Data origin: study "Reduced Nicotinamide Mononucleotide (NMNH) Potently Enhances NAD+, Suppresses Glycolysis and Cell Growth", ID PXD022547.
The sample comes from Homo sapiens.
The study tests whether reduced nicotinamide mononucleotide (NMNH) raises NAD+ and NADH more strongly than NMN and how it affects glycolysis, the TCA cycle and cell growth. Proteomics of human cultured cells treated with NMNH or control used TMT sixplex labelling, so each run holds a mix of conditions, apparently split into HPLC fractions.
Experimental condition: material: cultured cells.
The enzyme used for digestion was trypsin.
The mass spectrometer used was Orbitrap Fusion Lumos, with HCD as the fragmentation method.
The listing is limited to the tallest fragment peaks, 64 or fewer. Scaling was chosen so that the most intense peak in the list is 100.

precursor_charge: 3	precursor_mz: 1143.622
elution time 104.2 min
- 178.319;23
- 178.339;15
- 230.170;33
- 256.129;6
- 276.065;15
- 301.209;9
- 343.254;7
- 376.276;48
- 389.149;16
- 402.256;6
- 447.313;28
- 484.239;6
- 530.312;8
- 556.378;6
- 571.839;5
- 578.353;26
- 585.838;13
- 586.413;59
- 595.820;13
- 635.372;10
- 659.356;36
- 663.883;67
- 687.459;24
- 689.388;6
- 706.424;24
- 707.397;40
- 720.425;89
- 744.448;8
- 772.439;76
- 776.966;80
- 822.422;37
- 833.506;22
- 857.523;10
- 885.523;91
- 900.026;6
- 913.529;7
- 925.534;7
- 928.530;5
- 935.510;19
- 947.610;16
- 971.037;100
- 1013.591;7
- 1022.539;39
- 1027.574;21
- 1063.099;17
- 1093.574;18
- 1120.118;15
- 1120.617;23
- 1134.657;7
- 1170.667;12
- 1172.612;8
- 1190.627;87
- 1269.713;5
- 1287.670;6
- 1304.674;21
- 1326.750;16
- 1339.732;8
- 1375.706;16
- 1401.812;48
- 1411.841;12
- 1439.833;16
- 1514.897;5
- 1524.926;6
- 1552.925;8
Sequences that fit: {"[TMT6plex]-LGRPTLSSEVGIIIC[Carbamidomethyl]DIANPASLDEMAK[TMT6plex]": "almost certain"}
Formula: C143[13C]8H256N36[15N]2O47S2
Intensity explained: 67%
Cleavages seen: 21 of 27
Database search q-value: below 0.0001
Precursor neutral mass: 3427.844 Da
Interpreted peaks:
cleaved tag	230.170
internal-PAS	256.129
internal-C[Carbamidomethyl]D	276.065
b1	343.254
y1	376.276
internal-IC[Carbamidomethyl]D	389.149
y2	447.313
internal-PASLD	484.239
b3	556.378
y3	578.353
b9^2	585.838
y9^2	595.820
b10^2	635.372
b11^2	663.883
y4-H2O	689.388
y4	707.397
b12^2	720.425
b13^2	776.966
y5	822.422
b14^2	833.506
b15^2	913.529
y6	935.510
b16^2	971.037
y7	1022.539
b17^2	1027.574
b18^2	1063.099
y8	1093.574
b19^2	1120.118
b19^2+i	1120.617
b9	1170.667
y9-H2O	1172.612
y9	1190.627
y10	1304.674
b11	1326.750
y11	1375.706
a12	1411.841
b12	1439.833
a13	1524.926
b13	1552.925
Probably co-isolated: [TMT6plex]-ATQELIPIEDFITPLK[TMT6plex] (2+, m/z 1143.67): b2 402.256, b3 530.312, y3 586.413, b4 659.356, y4 687.459, b5 772.439, b6 885.523, y6 947.610, b10 1339.732, y10 1401.812, y11 1514.897